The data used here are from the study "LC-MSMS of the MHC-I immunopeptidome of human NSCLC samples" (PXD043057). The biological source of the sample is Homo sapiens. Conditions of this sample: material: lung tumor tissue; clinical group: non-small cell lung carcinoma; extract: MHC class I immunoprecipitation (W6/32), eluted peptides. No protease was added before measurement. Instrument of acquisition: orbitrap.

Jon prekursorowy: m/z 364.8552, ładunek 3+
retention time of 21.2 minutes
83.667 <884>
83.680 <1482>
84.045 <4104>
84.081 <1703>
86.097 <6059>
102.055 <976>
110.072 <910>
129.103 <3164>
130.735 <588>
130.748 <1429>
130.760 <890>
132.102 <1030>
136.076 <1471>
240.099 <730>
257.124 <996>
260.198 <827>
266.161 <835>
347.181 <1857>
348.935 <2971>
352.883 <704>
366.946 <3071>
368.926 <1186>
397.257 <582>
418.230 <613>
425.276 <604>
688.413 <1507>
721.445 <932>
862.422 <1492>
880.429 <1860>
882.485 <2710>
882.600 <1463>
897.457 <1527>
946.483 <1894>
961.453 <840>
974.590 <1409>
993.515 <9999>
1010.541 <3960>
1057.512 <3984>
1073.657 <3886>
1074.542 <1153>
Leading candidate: EQM(ox)YKHKL
Posterior probability: 99%
Runners-up: none
Chemical formula: C48H77N13O14S
Calculated monoisotopic mass: 1091.5434 Da
Source protein: Actin-related protein 2/3 complex subunit 4 (ARPC4, P59998)
Position in protein: 124-131
Taxon: Homo sapiens
Measured neutral mass: 1091.544 Da
What each peak is: 86.10 is imm(L/I), 84.05 is imm(E-H2O), 946.48 is y7-NH3, 84.08 is imm(K-NH3), 897.46 is b7-CH4SO, 688.41 is y5, 136.08 is imm(Y), 132.10 is y1, 102.06 is a1, 110.07 is imm(H), 961.45 is b7, 260.20 is y2, 240.10 is b2-H2O, 418.23 is y6^2+, 397.26 is y3